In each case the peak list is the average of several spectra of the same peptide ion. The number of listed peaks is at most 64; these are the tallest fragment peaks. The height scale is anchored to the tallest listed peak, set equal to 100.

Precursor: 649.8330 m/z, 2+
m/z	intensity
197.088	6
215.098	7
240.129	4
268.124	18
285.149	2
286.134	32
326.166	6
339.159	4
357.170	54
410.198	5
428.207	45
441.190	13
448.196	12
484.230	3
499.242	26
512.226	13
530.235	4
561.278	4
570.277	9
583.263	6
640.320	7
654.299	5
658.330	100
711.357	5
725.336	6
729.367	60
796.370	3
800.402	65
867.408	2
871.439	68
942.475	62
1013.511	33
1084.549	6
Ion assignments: y4 (448.20), y5 (561.28), y6 (658.33), y7 (729.37), y8 (800.40), y9 (871.44), y10 (942.48), y11 (1013.51), y12 (1084.55), b2 (215.10), b3 (286.13), b4 (357.17), b5 (428.21), b6 (499.24), b7 (570.28), y6-18 (640.32), y7-18 (711.36), b2-18 (197.09), b3-18 (268.12), b4-18 (339.16), b5-18 (410.20), internal-AAP (240.13), internal-AAAA (285.15), internal-PLD (326.17), internal-PLDD (441.19), internal-PLDDA (512.23)
Proposed sequence: [+42.0106]-ATAAAAAAPLDDAK
P(correct): 0.99
Close rivals: none found
Modified residues: acetylation on the N-terminus | Molecular formula: C55H91N15O21 | Monoisotopic mass: 1297.6514 Da | Matched intensity: 96% | Bond coverage: 9 of 13 | Order not fixed by the main ion series: A1-T2, D11-K14

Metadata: Source species: Zea mays. Fragmentation by CID.